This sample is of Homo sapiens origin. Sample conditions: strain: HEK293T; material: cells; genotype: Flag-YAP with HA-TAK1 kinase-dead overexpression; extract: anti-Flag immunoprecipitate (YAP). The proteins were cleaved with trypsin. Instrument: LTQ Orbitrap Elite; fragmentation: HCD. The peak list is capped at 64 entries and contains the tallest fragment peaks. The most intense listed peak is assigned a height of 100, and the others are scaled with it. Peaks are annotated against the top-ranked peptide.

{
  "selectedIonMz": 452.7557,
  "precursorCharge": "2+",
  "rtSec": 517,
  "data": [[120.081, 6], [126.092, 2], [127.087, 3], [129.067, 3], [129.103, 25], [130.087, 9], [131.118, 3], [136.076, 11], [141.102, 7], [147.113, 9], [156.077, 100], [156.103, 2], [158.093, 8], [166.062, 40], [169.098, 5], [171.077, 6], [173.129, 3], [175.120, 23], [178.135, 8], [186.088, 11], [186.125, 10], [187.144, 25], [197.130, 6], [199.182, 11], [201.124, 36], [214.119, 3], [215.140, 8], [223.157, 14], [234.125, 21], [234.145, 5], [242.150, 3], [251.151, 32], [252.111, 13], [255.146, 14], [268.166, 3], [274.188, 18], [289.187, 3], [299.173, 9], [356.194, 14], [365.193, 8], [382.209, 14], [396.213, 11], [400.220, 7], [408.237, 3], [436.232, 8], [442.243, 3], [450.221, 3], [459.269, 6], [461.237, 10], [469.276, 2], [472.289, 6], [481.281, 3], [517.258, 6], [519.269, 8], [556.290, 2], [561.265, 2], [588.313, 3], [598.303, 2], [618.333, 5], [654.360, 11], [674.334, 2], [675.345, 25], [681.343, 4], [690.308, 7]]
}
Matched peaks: [(156.077, "y1"), (255.146, "y2"), (356.194, "y3"), (469.276, "y4"), (654.360, "y6"), (396.213, "y7++"), (251.151, "b2"), (365.193, "b3"), (436.232, "b4"), (223.157, "a2"), (408.237, "a4"), (299.173, "int NAI"), (400.220, "int NAIT")]
Putative IDs:
1. IHNAITVH	99%
Modifications: none
Elemental formula: C40H65N13O11
Calculated monoisotopic mass: 903.4926 Da
Matched intensity: 34%
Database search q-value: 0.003
From protein: Protein PALS1 (PALS1, Q8N3R9)
Position in protein: 165-172
Protein's organism: Homo sapiens
Precursor neutral mass: 903.497 Da
Peptide ends: one end was not made by the enzyme